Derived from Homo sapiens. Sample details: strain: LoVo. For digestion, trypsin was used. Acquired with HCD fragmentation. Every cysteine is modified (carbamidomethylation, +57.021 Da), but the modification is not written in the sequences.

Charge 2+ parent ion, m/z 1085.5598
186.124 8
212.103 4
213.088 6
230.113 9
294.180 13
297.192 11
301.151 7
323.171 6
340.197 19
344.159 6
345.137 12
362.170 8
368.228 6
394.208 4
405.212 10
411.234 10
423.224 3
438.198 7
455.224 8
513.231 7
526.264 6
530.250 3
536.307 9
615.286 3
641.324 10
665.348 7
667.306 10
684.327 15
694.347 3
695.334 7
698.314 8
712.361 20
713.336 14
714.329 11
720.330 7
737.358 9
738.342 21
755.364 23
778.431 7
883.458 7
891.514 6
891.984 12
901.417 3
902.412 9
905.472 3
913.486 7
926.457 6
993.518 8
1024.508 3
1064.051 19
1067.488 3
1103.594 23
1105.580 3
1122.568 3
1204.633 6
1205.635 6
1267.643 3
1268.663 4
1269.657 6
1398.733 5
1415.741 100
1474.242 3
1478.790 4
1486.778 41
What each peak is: y(2) at 294.18, y(3) at 423.22, y(4) at 536.31, y(5) at 665.35, y(6) at 778.43, y(7) at 891.51, y(9) at 1103.59, y(10) at 1204.63, y(12) at 1415.74, y(13) at 1486.78, y(16)++ at 913.49, b(2) at 230.11, b(3) at 345.14, b(5) at 513.23, b(6) at 684.33, b(7) at 755.36, y(3)-H2O at 405.21, b(2)-H2O at 212.10, b(2)-NH3 at 213.09, b(6)-NH3 at 667.31, b(7)-H2O at 737.36, b(7)-NH3 at 738.34, PAK[+43.0058] internal at 340.20, PAK[+43.0058]A internal at 411.23, DPAK[+43.0058] internal at 455.22, y(10) 13C at 1205.64
Match: TQDPAK[+43.0058]APNTPDILEIEFK
Chance of being right: 98%
Modified residues: carbamylation on K6
Calculated mass: 2169.0954 Da
Mass error: +4.5 ppm
Intensity explained: 60%
Bond coverage: 13 of 18
Protein match: Argininosuccinate synthase (ASS1, P00966)
Protein positions: 210-228
Species: Homo sapiens
Precursor neutral mass: 2169.105 Da